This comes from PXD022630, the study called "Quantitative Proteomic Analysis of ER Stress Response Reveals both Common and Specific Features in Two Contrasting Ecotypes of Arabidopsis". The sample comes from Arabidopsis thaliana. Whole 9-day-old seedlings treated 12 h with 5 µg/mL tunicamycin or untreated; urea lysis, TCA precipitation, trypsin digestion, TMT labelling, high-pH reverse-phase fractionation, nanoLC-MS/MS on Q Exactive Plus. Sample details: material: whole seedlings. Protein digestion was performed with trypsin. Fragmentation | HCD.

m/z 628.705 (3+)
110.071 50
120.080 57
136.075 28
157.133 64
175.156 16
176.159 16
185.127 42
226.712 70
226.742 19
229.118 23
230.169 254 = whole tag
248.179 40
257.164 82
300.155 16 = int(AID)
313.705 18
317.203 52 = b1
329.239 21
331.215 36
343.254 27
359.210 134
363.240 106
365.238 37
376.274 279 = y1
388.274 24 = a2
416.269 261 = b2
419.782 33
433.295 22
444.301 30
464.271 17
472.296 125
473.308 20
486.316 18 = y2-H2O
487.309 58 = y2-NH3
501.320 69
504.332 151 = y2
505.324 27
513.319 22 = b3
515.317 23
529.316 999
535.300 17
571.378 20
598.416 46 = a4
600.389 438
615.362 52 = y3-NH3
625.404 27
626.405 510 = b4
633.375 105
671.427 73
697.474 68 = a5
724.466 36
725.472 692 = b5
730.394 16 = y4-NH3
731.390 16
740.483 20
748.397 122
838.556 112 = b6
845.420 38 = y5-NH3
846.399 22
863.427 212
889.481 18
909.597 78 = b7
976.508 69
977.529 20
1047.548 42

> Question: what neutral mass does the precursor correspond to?
That works out to 1883.093 Da: (m/z − 1.00728) × 3.

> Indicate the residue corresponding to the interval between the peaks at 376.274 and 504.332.
Subtraction gives 128.058, which matches the residue mass of glutamine (Q) (128.059).

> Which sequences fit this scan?
[+229.1629]-SVPIVLAIDDQQK[+229.1629] (fairly high, 90%)

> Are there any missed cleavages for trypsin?
No site was missed.

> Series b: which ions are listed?
b1, b2, b3, b4, b5, b6 and b7.

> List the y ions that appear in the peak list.
y1 and y2.

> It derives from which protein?
ATP-sulfurylase 3, chloroplastic (APS3, O23324), residues 133 to 145; it is shared, with other genes numbering 1.